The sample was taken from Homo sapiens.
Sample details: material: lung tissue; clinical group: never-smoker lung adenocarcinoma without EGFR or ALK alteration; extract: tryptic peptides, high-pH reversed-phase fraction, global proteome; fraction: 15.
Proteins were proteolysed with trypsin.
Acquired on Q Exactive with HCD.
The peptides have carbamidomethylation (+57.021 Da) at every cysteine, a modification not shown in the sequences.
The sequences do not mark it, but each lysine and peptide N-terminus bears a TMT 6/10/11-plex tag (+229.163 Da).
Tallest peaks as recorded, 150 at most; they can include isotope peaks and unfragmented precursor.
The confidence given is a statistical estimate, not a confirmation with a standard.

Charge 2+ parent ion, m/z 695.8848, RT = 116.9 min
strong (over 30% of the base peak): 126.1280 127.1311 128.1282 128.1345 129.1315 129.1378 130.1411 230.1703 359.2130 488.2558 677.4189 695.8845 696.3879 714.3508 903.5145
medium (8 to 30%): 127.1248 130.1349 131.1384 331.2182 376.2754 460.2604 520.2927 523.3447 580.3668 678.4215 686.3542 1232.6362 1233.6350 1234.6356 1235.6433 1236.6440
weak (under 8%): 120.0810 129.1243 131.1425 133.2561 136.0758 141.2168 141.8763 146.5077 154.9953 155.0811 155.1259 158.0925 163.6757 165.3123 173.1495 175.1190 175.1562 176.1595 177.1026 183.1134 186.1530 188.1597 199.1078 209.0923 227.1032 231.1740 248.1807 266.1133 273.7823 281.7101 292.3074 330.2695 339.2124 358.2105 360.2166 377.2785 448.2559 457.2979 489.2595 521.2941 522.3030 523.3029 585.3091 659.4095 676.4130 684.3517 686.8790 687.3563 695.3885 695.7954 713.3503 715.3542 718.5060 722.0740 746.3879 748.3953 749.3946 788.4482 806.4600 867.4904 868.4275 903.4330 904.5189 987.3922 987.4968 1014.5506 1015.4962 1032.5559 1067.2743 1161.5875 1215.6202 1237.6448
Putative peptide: EEPEPGFK
Confidence: near certain
Elemental formula: C58[13C]8H101N11[15N]2O19; Error: +0.3 ppm; Matched intensity: 85%; Bond coverage: 7 of 7; From protein: Glutamine--tRNA ligase (QARS1, P47897); Position in protein: 621-628
Fragment ions: 120.0810 = Imm-F, 126.1280 = tag reporter, 127.1248 = tag reporter, 127.1311 = tag reporter, 128.1282 = tag reporter, 128.1345 = tag reporter, 129.1243 = tag reporter, 129.1315 = tag reporter, 129.1378 = tag reporter, 130.1349 = tag reporter, 130.1411 = tag reporter, 131.1384 = tag reporter, 131.1425 = tag reporter, 155.0811 = internal PG, 199.1078 = internal EP-CO, 209.0923 = internal EP-H2O, 227.1032 = internal EP, 230.1703 = cleaved tag, 231.1740 = cleaved tag isotope, 331.2182 = a1, 339.2124 = y4 2+, 359.2130 = b1, 360.2166 = b1 isotope, 376.2754 = y1, 377.2785 = y1 isotope, 460.2604 = a2, 488.2558 = b2, 489.2595 = b2 isotope, 523.3447 = y2, 580.3668 = y3, 585.3091 = b3, 659.4095 = y4-H2O, 677.4189 = y4, 678.4215 = y4 isotope, 686.3542 = a4, 686.8790 = precursor-H2O 2+, 687.3563 = a4 isotope, 695.8845 = precursor 2+, 696.3879 = precursor 2+ isotope, 714.3508 = b4, 715.3542 = b4 isotope, 788.4482 = y5-H2O, 806.4600 = y5, 868.4275 = b6, 903.5145 = y6, 904.5189 = y6 isotope, 987.4968 = a7, 1014.5506 = y7-H2O, 1015.4962 = b7, 1032.5559 = y7